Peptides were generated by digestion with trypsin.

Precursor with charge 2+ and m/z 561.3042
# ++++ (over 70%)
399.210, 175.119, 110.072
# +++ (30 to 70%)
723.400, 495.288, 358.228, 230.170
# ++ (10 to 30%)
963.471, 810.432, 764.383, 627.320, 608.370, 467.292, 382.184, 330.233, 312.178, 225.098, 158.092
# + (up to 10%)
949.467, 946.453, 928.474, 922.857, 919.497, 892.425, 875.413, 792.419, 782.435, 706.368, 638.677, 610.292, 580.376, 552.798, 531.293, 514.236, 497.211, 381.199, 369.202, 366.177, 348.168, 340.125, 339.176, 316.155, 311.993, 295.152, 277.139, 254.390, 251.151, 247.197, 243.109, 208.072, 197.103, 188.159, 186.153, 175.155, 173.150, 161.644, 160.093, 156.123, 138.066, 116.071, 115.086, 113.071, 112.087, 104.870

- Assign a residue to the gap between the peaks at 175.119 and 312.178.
  gap=137.059; residue=histidine (H); residue mass=137.059

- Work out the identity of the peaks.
  175.119 is y1 +R, 312.178 is y2 +H, 399.210 is y3 +S, 514.236 is y4 +D, 627.320 is y5 +L, 764.383 is y6 +H, 358.228 is b1 +(+229.16)-Q, 495.288 is b2 +H, 608.370 is b3 +L, 723.400 is b4 +D, 810.432 is b5 +S, 158.092 is y1-NH3, 295.152 is y2-NH3, 381.199 is y3-H2O, 382.184 is y3-NH3, 497.211 is y4-NH3, 610.292 is y5-NH3, 706.368 is b4-NH3, 792.419 is b5-H2O, 330.233 is a1, 467.292 is a2, 580.376 is a3, 782.435 is a5, 197.103 is internal-SH-CO, 225.098 is internal-SH, 251.151 is internal-HL, 340.125 is internal-DSH, 366.177 is internal-HLD, 110.072 is imm(H), 112.087 is imm(R-NH3), 230.170 is cleaved tag

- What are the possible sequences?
  (+229.16)-QHLDSHR
Probability correct: 0.99

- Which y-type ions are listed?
  y1, y2, y3, y4, y5 and y6.

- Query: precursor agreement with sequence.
  The calculated value is m/z 561.3043, and the resulting error is -0.2 ppm.

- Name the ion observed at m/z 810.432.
  m/z: 810.432 | Ion: b5 | Description: the first 5 residues (QHLDS), charge 1+